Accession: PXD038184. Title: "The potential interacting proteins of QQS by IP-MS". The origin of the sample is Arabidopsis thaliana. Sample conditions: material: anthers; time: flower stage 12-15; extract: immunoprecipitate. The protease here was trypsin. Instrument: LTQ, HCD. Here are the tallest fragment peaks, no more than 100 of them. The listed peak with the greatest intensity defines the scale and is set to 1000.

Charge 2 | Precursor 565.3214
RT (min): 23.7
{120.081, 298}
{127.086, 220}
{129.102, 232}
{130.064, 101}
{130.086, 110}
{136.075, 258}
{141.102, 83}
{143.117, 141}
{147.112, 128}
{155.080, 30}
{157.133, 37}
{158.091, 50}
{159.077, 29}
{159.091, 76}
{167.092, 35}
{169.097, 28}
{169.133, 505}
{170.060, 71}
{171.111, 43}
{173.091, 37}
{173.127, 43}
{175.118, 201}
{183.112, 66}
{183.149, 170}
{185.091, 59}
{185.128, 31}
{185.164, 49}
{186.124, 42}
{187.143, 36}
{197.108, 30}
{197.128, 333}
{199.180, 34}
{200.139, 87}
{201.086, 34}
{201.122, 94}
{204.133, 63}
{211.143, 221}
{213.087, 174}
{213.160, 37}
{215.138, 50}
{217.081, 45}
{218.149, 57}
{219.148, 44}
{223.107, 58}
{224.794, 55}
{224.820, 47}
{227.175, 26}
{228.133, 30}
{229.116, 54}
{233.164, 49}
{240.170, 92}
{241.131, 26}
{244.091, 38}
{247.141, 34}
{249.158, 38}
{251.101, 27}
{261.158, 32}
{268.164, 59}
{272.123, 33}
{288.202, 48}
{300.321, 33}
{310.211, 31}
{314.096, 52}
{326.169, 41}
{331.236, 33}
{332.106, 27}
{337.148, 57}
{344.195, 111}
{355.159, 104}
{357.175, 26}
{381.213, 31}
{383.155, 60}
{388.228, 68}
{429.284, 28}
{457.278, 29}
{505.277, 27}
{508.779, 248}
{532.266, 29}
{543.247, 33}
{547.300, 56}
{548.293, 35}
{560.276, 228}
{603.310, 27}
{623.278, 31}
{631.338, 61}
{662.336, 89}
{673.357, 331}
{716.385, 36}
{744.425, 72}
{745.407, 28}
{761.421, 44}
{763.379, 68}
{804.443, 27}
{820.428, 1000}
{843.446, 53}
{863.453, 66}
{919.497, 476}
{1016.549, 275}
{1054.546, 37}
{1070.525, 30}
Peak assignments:
m/z 175.12: y1
m/z 388.23: y4
m/z 560.28: y5
m/z 673.36: y6
m/z 820.43: y7
m/z 919.50: y8
m/z 1016.55: y9
m/z 508.78: y9^2
m/z 211.14: b2
m/z 310.21: b3
m/z 457.28: b4
m/z 158.09: y1-NH3
m/z 543.25: y5-NH3
m/z 183.15: a2
m/z 429.28: a4
m/z 344.20: int PVF
m/z 120.08: immonium F
Ranking:
1. IPVFLD[+57.0215]GGVR (prob. 75%)
Observed mass: 1128.628 Da